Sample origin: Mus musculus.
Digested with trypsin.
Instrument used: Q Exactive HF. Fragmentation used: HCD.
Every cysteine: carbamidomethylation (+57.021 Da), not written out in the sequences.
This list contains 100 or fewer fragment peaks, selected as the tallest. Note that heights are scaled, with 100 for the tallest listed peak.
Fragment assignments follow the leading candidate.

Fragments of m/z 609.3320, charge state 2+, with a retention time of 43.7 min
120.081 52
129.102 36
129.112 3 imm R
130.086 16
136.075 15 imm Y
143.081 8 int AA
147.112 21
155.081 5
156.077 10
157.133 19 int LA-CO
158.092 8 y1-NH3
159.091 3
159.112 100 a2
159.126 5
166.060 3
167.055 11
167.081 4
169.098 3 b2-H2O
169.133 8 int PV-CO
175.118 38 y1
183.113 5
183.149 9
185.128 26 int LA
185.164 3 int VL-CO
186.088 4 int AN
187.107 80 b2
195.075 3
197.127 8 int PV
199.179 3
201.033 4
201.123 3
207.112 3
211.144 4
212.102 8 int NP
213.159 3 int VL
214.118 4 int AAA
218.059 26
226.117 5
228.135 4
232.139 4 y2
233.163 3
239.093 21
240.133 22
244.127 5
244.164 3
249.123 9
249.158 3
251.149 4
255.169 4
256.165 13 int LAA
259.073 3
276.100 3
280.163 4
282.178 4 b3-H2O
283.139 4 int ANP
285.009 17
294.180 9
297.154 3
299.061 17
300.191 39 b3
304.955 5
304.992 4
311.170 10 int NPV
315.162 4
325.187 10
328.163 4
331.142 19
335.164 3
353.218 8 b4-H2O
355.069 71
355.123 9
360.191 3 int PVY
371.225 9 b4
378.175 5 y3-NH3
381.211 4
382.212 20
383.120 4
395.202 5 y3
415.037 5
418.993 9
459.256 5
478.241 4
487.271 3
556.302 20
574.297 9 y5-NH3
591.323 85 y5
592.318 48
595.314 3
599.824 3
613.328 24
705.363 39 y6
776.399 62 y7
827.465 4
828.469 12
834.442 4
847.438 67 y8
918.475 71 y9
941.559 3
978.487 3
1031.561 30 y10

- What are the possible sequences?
  #1 SVLAAANPVYGR, 99%